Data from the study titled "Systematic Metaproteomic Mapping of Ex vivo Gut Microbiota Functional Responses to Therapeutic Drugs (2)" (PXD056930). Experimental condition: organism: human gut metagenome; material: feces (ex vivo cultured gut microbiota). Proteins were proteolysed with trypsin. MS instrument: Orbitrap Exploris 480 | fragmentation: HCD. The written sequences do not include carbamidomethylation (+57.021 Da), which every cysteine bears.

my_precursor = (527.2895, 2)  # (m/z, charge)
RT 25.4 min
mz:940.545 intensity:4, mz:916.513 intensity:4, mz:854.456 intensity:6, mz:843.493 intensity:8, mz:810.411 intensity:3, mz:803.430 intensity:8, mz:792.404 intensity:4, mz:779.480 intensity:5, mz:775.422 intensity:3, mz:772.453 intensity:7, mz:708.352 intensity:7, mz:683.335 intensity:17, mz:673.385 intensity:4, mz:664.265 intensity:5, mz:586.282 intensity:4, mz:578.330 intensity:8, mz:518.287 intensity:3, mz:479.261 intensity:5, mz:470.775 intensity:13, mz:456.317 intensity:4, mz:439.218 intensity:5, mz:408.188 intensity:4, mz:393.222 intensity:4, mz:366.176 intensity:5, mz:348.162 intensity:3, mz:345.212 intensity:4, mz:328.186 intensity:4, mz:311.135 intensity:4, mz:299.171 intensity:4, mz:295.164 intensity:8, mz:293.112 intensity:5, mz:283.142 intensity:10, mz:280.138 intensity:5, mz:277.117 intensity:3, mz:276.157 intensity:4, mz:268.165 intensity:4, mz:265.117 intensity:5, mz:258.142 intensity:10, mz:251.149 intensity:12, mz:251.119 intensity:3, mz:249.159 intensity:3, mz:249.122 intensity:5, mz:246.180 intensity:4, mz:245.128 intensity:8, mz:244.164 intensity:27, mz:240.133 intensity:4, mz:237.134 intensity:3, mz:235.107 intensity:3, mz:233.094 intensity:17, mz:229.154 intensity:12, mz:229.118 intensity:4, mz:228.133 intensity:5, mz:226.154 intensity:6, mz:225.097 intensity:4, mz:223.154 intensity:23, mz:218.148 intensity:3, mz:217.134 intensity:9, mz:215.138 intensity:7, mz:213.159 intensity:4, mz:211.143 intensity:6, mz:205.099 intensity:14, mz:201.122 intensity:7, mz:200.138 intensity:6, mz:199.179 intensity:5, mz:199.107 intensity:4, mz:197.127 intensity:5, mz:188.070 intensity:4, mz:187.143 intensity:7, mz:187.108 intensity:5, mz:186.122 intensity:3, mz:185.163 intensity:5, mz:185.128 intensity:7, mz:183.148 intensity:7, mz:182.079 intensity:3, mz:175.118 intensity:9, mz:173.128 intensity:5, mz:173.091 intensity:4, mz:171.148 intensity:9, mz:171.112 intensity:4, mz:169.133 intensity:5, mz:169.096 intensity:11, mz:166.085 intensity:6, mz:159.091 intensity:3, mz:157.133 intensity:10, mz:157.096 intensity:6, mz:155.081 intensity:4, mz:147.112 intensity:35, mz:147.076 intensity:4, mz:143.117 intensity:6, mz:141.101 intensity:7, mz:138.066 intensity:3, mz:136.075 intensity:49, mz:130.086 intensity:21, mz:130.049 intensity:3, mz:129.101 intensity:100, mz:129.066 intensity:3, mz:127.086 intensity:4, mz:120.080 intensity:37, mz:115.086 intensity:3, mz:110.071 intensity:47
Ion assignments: y1 at 147.112, y2 at 244.164, y3 at 345.212, y7 at 803.430, y8 at 916.513, b2 at 251.149, b3 at 366.176, b4 at 479.261, b4^2 at 240.133, b5 at 578.330, b7 at 810.411, y1-H2O at 129.101, y1-NH3 at 130.086, y2-H2O at 226.154, y3-NH3 at 328.186, b3-H2O at 348.162, b7-H2O at 792.404, a2 at 223.154, precursor-H2O^2 at 518.287, imm. H at 110.071
Best hit: HIDLVMTPK (0.99)
Mods: none; Theoretical neutral mass: 1052.5689 Da; Error: -4.2 ppm; Explained intensity: 38%; Cleavages seen: 8 of 8; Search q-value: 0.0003